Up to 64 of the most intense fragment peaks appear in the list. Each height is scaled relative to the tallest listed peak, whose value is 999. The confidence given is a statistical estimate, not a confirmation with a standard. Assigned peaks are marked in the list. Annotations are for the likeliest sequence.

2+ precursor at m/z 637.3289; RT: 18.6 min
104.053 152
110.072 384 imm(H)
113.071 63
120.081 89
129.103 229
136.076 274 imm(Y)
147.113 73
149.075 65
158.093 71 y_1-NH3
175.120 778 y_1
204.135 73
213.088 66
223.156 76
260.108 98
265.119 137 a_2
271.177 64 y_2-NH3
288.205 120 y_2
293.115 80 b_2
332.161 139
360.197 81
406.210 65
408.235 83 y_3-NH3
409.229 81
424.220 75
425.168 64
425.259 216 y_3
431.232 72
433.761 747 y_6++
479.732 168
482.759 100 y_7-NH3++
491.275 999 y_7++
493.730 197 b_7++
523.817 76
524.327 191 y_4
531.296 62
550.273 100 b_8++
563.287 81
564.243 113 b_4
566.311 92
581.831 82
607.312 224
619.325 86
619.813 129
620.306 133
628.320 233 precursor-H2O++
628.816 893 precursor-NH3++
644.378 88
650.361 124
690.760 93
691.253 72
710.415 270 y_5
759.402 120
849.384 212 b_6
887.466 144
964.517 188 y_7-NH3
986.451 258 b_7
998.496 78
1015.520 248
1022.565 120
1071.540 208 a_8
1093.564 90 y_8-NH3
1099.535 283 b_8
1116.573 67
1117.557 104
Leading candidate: YEDRWVHLR (0.99)
Modifications: none
Calculated mass: 1272.6364 Da
Mass error: +5.4 ppm
Explained intensity: 65%
Bond coverage: 7 of 8
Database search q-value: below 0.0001
Species: Nitratidesulfovibrio vulgaris
Stretches of unproven order: Y1-E2

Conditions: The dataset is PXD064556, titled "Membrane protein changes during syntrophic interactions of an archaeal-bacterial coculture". The study covers Nitratidesulfovibrio vulgaris str. Hildenborough and Methanococcus maripaludis S2. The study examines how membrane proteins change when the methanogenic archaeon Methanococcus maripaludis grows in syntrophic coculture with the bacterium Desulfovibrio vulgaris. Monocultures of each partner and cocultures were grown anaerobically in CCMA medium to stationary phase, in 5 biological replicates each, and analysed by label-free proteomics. Enzyme: trypsin. Instrument = Orbitrap Exploris 480; fragmentation = HCD.